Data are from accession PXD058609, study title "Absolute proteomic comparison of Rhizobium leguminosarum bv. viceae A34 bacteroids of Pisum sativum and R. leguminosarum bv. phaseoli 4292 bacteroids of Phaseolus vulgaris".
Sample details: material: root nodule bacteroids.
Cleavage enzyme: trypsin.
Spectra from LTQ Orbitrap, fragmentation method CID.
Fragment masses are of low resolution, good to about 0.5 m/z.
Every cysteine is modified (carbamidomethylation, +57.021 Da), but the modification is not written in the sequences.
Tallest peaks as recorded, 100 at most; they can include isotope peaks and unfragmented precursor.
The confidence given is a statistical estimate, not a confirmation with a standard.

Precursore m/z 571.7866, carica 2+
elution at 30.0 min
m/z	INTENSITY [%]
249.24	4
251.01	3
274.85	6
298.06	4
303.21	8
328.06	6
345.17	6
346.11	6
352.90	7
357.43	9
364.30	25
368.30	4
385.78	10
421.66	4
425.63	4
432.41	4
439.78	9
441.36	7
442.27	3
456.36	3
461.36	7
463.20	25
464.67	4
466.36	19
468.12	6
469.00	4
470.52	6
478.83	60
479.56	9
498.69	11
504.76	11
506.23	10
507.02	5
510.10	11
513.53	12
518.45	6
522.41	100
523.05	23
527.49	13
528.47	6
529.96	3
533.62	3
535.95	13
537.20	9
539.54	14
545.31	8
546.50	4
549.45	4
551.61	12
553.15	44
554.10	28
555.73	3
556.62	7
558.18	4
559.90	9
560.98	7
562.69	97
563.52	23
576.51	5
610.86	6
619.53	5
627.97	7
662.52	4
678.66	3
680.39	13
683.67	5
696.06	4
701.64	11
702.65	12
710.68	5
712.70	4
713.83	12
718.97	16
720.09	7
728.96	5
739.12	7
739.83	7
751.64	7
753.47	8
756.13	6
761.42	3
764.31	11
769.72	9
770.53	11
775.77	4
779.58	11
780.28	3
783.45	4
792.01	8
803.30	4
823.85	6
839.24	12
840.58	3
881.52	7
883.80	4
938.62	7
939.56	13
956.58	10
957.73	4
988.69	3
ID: VSGEGHIVCGK
Certainty: confident
Other possibilities: -
Mods: only the fixed ones
Formula: C47H79N15O16S
Theoretical neutral mass: 1141.5550 Da
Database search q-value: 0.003
From protein: L-threonine 3-dehydrogenase (tdh, B5ZXE7)
Organism: Rhizobium leguminosarum
Order not fixed by the main ion series: G3-E4, G10-K11
Annotation:
* 357.43 = y6^2
* 364.30 = y3
* 385.78 = y7^2
* 463.20 = y4
* 478.83 = y9^2
* 522.41 = y10^2
* 549.45 = b6-H2O
* 562.69 = prec-H2O^2
* 576.51 = y5
* 662.52 = b7-H2O
* 680.39 = b7
* 753.47 = y7-NH3
* 761.42 = b8-H2O
* 770.53 = y7
* 779.58 = b8
* 881.52 = y8-H2O
* 938.62 = y9-H2O
* 939.56 = b9
* 956.58 = y9
* 957.73 = y9+i